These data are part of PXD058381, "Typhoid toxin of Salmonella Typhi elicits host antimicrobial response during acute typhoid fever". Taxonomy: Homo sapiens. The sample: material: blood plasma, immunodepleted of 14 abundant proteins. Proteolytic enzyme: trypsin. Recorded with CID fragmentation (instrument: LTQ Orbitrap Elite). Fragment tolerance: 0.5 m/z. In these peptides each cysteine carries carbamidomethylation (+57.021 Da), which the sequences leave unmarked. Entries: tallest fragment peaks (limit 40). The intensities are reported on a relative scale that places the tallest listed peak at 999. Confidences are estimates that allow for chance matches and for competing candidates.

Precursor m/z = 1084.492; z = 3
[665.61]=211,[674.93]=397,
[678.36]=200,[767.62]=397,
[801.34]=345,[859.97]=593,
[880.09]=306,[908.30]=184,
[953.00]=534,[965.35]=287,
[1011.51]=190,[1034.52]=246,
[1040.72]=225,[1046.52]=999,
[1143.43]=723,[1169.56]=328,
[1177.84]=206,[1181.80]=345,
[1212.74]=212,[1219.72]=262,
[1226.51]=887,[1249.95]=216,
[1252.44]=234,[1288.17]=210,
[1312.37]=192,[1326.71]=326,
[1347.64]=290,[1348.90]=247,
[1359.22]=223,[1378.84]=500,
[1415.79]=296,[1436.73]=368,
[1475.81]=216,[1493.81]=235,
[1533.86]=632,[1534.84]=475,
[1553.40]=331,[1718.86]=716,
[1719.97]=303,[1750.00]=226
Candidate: DGWHSW[+31.9898]PIAHQWPQGPSAVDAAFSWEEK [moderate]; else DGW[+31.9898]HSWPIAHQWPQGPSAVDAAFSWEEK [very low]
Positional isomers that this scan does not fully resolve.
Protein: Hemopexin (HPX, P02790) | Residues: 290-317
What each peak is for the first candidate: [(678.36, "y5"), (767.62, "b12^2"), (801.34, "b6"), (859.97, "y16^2"), (880.09, "b14^2"), (908.30, "b15^2"), (953.00, "y17^2"), (965.35, "y25^3"), (1011.51, "b8"), (1046.52, "y27^3"), (1143.43, "b20^2"), (1177.84, "y21^2"), (1181.80, "y10"), (1219.72, "b10"), (1226.51, "y22^2"), (1347.64, "b11"), (1378.84, "y24^2"), (1436.73, "y13"), (1493.81, "y14"), (1533.86, "b12"), (1534.84, "b12 iso1"), (1553.40, "b27^2"), (1718.86, "y16"), (1719.97, "y16 iso1")]